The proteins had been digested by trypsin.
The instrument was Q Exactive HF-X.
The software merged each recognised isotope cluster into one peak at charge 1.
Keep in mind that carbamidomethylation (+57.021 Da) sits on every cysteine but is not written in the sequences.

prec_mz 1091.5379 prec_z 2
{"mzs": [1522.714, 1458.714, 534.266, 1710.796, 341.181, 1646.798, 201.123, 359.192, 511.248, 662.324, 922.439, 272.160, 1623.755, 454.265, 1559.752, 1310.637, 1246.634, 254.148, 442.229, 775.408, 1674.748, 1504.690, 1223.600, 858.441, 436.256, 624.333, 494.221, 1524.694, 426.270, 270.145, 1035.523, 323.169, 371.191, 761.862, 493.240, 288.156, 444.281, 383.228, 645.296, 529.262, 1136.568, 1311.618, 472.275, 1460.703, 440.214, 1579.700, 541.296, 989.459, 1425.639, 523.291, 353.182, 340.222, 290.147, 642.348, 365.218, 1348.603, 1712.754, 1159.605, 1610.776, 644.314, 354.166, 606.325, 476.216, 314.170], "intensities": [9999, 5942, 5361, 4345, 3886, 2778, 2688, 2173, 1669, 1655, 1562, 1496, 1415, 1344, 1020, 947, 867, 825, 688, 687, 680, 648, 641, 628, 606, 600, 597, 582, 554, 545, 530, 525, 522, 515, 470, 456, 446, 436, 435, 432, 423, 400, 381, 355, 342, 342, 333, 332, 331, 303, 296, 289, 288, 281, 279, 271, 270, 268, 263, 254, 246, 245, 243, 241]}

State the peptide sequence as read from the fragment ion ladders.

The precursor has m/z 1091.5379 and charge 2+, which gives a neutral mass of 2181.061 Da.

The y-ion series, read from the C-terminus, with a start of 19.018 (water plus a proton):
y2 290.147: +271.129 = a gap that may be D + R (this step gives no order)
y4 534.266: +244.119 = a gap that may be F + P, or L/I + M (this step gives no order)
y5 662.324: +128.058 = Q
y6 775.408: +113.084 = L/I
y7 922.439: +147.031 = M(+15.99)
y8 1035.523: +113.084 = L/I
y9 1136.568: +101.045 = T
y10 1223.600: +87.032 = S
y11 1310.637: +87.037 = S
y13 1522.714: +212.077 = a gap that may be D + P (this step gives no order)
y14 1623.755: +101.041 = T
y15 1710.796: +87.041 = S
Difference between MH+ and the last y ion: 471.27 = a stretch of undetermined residues

With a proton (1.007) as the starting point, the b ladder from the N-terminus reads:
b2 201.123: +200.116 = a gap that may be L/I + S, or T + V (this step gives no order)
b3 272.160: +71.037 = A
b4 359.192: +87.032 = S
b5 472.275: +113.083 = L/I

Partial sequence: [200.116 Da]ASLST[212.077 Da]SSTLM(+15.99)LQ[244.119 Da][271.129 Da]. Each L may be isoleucine.

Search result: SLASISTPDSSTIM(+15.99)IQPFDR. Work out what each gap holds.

SL weighs 200.116, for the gap of 200.116.
PD weighs 212.080, for the gap of 212.077.
PF weighs 244.121, for the gap of 244.119.
DR weighs 271.128, for the gap of 271.129.
The whole peptide comes to 2181.062 Da, against 2181.061 measured.

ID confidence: firm, 99%
Peaks accounted for:
* 201.123 = b2
* 254.148 = b3-H2O
* 270.145 = internal SIS-H2O
* 272.160 = b3
* 288.156 = internal SIS
* 290.147 = y2
* 341.181 = b4-H2O
* 359.192 = b4
* 444.281 = a5
* 454.265 = b5-H2O
* 472.275 = b5
* 534.266 = y4
* 541.296 = b6-H2O
* 642.348 = b7-H2O
* 644.314 = y5-H2O
* 645.296 = y5-NH3
* 662.324 = y5
* 761.862 = y13(2+)
* 775.408 = y6
* 858.441 = y7-CH4SO
* 922.439 = y7
* 1035.523 = y8
* 1136.568 = y9
* 1159.605 = y10-CH4SO
* 1223.600 = y10
* 1246.634 = y11-CH4SO
* 1310.637 = y11
* 1458.714 = y13-CH4SO
* 1522.714 = y13
* 1623.755 = y14
* 1646.798 = y15-CH4SO
* 1710.796 = y15